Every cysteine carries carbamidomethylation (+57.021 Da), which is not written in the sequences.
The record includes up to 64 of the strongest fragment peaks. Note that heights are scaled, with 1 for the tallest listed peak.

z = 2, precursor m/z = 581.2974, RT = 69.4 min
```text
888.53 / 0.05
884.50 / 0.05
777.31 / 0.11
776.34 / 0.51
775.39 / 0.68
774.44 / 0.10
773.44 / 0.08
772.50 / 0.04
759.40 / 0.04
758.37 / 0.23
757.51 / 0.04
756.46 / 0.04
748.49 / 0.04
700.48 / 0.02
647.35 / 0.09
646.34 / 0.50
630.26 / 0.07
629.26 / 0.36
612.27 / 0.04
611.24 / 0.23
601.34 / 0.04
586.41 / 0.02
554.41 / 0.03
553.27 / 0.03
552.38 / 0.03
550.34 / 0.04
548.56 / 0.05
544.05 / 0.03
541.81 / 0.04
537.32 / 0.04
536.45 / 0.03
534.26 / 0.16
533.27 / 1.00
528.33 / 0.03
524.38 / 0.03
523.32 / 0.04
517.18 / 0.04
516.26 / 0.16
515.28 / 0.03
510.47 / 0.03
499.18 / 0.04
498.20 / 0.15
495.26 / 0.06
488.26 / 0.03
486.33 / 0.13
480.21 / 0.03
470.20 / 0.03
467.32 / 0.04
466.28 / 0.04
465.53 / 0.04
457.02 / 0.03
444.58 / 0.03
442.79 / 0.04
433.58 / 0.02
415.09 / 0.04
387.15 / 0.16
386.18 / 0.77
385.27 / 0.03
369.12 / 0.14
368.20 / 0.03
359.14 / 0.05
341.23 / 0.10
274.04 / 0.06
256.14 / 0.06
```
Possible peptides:
#1 GDTIELFPNR (0.99)
PTMs: none | Formula: C51H80N14O17 | Theoretical neutral mass: 1160.5826 Da | Explained intensity: 71% | Bond coverage: 5 of 9 | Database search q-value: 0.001 | Species: Mesomycoplasma hyopneumoniae | Order not shown by the fragments: G1-T3, P8-R10
Peaks accounted for: 256.14 is b3-H2O | 274.04 is b3 | 359.14 is a4 | 368.20 is y3-H2O | 369.12 is b4-H2O or y3-NH3 | 386.18 is y3 | 387.15 is b4 | 486.33 is y8-H2O++ | 498.20 is b5-H2O | 499.18 is b5-H2O iso1 | 515.28 is y4-H2O | 516.26 is b5 or y4-NH3 | 533.27 is y4 | 534.26 is y4 iso1 | 611.24 is b6-H2O | 612.27 is b6-H2O iso1 | 629.26 is b6 | 630.26 is b6 iso1 | 646.34 is y5 | 647.35 is y5 iso1 | 758.37 is b7-H2O or y6-NH3 | 775.39 is y6 | 888.53 is y7

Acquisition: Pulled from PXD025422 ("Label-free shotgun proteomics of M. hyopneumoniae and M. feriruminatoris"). The study's record names Mesomycoplasma hyopneumoniae 232 and Mycoplasma feriruminatoris. Recorded for this sample: strain: 232; material: cells; medium: Hayflick medium without glucose with 0.5% sodium pyruvate; time: 48 h growth. Peptides were generated by digestion with trypsin. The fragmentation method was CID, and the measurements were made on LTQ Orbitrap Velos. MS2 resolution: low (0.5 m/z tolerance).